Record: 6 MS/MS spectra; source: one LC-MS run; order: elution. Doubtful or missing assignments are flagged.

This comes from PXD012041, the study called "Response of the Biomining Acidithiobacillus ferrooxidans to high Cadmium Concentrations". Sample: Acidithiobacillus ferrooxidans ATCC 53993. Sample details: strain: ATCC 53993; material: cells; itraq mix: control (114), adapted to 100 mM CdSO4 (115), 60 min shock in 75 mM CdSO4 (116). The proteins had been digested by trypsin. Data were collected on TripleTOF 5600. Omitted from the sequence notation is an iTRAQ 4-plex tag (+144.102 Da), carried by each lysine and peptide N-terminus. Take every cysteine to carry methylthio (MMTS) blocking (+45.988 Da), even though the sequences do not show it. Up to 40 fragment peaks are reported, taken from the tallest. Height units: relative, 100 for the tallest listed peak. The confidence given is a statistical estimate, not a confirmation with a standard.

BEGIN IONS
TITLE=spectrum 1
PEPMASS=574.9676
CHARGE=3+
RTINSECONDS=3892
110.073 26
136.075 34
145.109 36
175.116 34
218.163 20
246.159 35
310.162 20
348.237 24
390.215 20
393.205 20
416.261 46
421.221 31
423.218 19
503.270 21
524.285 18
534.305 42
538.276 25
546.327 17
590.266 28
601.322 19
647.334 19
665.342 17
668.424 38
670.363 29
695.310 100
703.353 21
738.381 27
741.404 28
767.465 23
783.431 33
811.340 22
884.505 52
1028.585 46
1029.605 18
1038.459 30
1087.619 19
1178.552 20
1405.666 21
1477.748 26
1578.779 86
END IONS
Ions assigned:
y1 +R	175.116
y5	695.310
y8 +VED	1038.459
y12	1477.748
b1 +T	246.159
b3 +LG	416.261
b8	1028.585
b5-NH3	668.424
a1	218.163
imm. Y	136.075
tag ion	145.109
Peptide: TLGIRVEDYQNDR (60%)

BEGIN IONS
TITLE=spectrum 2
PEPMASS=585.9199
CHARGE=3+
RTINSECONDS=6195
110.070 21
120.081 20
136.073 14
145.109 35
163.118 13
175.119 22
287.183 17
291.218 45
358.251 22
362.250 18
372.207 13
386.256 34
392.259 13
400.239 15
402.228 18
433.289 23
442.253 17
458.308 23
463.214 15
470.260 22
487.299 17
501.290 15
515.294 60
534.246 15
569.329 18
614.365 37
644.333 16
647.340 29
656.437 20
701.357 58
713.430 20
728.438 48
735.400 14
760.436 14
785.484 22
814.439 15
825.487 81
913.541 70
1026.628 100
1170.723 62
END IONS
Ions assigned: no assignments
Peptide: none found
A peptide near this m/z would explain some peaks: LGAEVVLLGR, charge 2, m/z 585.87; its peaks: y1 175.119, y4 458.308, b4 515.294, b5 614.365, b6 713.430, y7 785.484, y9 913.541

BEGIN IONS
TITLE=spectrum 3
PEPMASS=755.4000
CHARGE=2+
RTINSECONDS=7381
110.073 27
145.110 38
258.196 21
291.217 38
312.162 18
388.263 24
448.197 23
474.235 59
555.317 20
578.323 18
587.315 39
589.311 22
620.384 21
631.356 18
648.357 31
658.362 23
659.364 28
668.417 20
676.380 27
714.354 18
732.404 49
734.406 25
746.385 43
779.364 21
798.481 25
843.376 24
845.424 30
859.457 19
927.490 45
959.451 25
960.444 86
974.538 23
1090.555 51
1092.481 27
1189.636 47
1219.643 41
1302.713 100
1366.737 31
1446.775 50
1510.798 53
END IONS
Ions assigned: no assignments
Peptide: no peptide assigned

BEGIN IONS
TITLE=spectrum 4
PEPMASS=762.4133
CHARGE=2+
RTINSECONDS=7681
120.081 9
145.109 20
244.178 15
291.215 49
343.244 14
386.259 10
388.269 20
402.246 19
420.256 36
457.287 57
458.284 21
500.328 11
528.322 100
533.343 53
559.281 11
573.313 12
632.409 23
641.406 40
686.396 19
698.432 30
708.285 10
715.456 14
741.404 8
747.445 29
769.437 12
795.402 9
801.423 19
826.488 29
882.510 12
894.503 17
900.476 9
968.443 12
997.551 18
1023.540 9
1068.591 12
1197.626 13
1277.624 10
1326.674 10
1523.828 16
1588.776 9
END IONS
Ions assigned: no assignments
Peptide: unidentified
A peptide near this m/z would explain some peaks: VVNALGQPVDGKGAIDAEEFDVLEK, charge 4, m/z 762.17; its peaks: y1 291.215, b2 343.244, y2 420.256, b3 457.287, y3 533.343, y4 632.409, b5 641.406, b6 698.432, b7 826.488, y6 894.503

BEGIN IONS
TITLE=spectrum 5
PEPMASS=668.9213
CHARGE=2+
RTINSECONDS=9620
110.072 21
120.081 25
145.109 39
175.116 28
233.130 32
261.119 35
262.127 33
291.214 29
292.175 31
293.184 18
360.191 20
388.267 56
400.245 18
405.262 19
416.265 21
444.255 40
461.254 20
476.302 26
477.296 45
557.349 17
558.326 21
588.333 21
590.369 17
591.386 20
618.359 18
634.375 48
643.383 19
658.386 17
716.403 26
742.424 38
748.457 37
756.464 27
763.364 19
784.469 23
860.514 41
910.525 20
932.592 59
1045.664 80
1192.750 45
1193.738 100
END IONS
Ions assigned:
y1 +K	291.214
y2 +P	388.267
y7	1045.664
b1 +F	292.175
b2 +L	405.262
imm. F	120.081
tag ion	145.109
Peptide: FLFRIQPK (45%)

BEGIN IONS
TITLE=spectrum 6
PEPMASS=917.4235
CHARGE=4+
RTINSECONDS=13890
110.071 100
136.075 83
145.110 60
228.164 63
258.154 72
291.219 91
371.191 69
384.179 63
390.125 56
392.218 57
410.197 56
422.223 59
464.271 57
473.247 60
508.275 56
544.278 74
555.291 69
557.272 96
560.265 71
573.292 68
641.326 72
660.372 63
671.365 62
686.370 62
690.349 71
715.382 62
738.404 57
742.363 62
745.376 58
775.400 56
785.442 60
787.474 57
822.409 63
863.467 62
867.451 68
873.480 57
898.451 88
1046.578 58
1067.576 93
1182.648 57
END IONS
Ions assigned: no assignments
Peptide: not identified